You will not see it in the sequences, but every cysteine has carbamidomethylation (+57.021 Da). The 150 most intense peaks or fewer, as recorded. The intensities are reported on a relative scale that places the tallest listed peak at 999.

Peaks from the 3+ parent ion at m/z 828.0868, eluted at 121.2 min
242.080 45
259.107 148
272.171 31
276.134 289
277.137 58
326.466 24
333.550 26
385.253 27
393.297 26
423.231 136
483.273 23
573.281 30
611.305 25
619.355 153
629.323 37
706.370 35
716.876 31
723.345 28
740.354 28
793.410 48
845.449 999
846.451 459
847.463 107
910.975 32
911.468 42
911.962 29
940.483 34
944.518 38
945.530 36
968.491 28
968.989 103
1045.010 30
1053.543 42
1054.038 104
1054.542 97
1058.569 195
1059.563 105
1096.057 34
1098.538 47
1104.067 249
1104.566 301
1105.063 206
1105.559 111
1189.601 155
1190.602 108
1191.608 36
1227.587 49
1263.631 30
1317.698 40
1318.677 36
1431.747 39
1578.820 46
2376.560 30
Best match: FQTGLDLEFNKMNVPESFLPR [99%]
Modifications: none; Chemical formula: C113H172N28O33S; Intensity explained: 83%; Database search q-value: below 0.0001; Protein: Vitellogenin (NEMVEDRAFT_v1g205229, A7S177); Position in protein: 724-744; Protein's organism: Nematostella vectensis
Identified fragments: b2-NH3 at 259.107, y2 at 272.171, b2 at 276.134, b2 isotope at 277.137, y3 at 385.253, y7++ at 423.231, y5 at 619.355, y7 at 845.449, y7 isotope at 846.451, y15++ at 910.975, y15++ isotope at 911.468, y15++ 2nd isotope at 911.962, y8 at 944.518, y8 isotope at 945.530, y16++ at 968.491, y18-NH3++ at 1045.010, y18++ at 1053.543, y18++ isotope at 1054.038, y18++ 2nd isotope at 1054.542, y9 at 1058.569, y9 isotope at 1059.563, y19++ at 1104.067, y19++ isotope at 1104.566, y19++ 2nd isotope at 1105.063, y19++ 3rd isotope at 1105.559, y10 at 1189.601, y10 isotope at 1190.602, y10 2nd isotope at 1191.608, y11 at 1317.698, y12 at 1431.747, y13 at 1578.820

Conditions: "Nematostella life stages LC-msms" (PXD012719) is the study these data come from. Organism: Nematostella vectensis. The protease used was trypsin. Data were collected with HCD fragmentation on Q Exactive.